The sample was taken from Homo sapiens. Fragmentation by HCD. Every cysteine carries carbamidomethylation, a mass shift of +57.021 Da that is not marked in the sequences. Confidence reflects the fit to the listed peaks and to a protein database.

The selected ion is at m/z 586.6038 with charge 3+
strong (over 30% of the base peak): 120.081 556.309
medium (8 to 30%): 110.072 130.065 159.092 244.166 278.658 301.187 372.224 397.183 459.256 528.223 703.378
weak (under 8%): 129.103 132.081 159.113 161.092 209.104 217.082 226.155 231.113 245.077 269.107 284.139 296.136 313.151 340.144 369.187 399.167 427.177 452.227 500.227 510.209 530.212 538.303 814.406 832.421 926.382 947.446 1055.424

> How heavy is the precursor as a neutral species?
The calculation (m/z − 1.00728) × 3 returns 1756.790 Da.

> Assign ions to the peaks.
y2 (244.166), y3 (301.187), y4 (372.224), y5 (459.256), y6 (556.309), y6²⁺ (278.658), y7 (703.378), y8 (832.421), y9 (947.446), b4 (397.183), b5 (528.223), b8 (926.382), b9 (1055.424), y1-H2O (129.103), y2-H2O (226.155), y6-H2O (538.303), y8-H2O (814.406), b5-H2O (510.209), a2 (161.092), a4 (369.187), a5 (500.227), internal-AH (209.104), internal-DE-CO (217.082), internal-DE (245.077), internal-HM (269.107), internal-PW (284.139), internal-SAH (296.136), internal-PSAG (313.151), internal-AHM (340.144), internal-PWD (399.167), internal-SAHM (427.177), immonium H (110.072), immonium F (120.081), immonium W (159.092)

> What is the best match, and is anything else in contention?
* TSAHMPWDEFPSAGPK (0.99)

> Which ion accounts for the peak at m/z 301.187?
Peak m/z 301.187 -> y3: the last 3 residues (GPK), charge 1+.

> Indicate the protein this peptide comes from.
Interleukin-4 receptor subunit alpha (IL4R, P24394), residues 439 to 454.

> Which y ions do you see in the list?
y2, y3, y4, y5, y6, y7, y8 and y9.